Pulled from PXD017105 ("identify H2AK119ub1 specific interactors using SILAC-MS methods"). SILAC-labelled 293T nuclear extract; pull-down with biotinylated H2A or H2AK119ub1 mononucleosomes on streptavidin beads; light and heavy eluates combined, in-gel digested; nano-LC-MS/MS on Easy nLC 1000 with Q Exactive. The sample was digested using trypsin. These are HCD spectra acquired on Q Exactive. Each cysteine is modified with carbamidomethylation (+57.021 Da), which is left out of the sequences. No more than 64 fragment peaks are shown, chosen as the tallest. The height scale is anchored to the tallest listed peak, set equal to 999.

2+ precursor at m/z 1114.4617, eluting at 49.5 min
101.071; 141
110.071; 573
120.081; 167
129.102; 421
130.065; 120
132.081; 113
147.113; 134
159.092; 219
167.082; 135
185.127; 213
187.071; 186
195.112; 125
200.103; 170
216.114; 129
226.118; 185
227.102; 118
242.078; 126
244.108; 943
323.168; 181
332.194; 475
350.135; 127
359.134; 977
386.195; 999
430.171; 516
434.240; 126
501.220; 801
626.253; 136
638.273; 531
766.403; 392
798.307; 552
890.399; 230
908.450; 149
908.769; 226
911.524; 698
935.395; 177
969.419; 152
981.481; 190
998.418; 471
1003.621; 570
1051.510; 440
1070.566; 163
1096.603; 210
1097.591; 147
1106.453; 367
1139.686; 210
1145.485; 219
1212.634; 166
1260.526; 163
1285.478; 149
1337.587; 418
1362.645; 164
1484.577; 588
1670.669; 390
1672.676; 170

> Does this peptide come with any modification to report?
Yes, it carries a heavy SILAC label on K18.

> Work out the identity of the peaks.
386.195 y3 +CAK[Label:13C(6)15N(2)]
501.220 y4 +D
638.273 y5 +H
798.307 y6 +C
998.418 y8 +SL
1145.485 y9 +F
1260.526 y10 +D
1670.669 y13 +WSH
935.395 y15^2+ +AQ
244.108 b2 +GW
359.134 b3 +D
430.171 b4 +A
216.114 a2
187.071 int(DA)
200.103 int(AQ)
350.135 int(DFS)
101.071 Imm-Q
110.071 Imm-H
120.081 Imm-F
159.092 Imm-W

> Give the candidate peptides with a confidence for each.
GWDAQWSHDFSLCHDCAK[Label:13C(6)15N(2)], very high, 99%

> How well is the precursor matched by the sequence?
Expected m/z 1114.4618; deviation -0.1 ppm.

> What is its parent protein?
Histone-lysine N-methyltransferase 2A (KMT2A, Q03164), residues 1544 to 1561.

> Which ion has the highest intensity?
That's y3 at m/z 386.195, in other words the last 3 residues (CAK), charge 1+.

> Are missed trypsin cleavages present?
It has none.